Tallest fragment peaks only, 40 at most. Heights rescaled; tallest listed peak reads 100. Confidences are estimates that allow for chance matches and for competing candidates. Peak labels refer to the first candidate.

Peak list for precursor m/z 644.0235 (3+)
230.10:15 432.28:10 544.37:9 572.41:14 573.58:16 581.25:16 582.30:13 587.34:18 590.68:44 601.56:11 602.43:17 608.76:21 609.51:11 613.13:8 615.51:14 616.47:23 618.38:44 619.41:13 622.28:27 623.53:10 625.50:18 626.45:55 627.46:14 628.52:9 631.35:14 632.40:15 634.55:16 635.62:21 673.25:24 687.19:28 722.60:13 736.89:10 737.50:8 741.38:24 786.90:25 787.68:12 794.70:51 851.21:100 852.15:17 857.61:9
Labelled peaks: 573.58 is y8^2, 608.76 is y9^2, 673.25 is y10^2, 736.89 is y11^2, 794.70 is y12^2, 851.21 is y13^2, 230.10 is b2
Suggested sequence: TQLDQQAGQVDTLK(tmt)R (0.99)
PTMs: a TMT 6/10/11-plex tag on K14 | Formula: C78[13C]4H141N24[15N]O28 | Intensity explained: 28% | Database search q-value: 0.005 | Protein's organism: Synechococcus elongatus | Precursor neutral mass: 1929.049 Da | Stretches of unproven order: T1-Q2, G8-R15

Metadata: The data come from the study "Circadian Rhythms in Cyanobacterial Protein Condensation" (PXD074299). The sample comes from Synechococcus elongatus PCC 7942 = FACHB-805. Experimental condition: strain: PCC 7942; time: dawn; extract: soluble supernatant fraction. Digest: trypsin. Data were collected with CID fragmentation on Orbitrap Fusion Lumos. The fragment scans are low resolution (about ±0.5 m/z).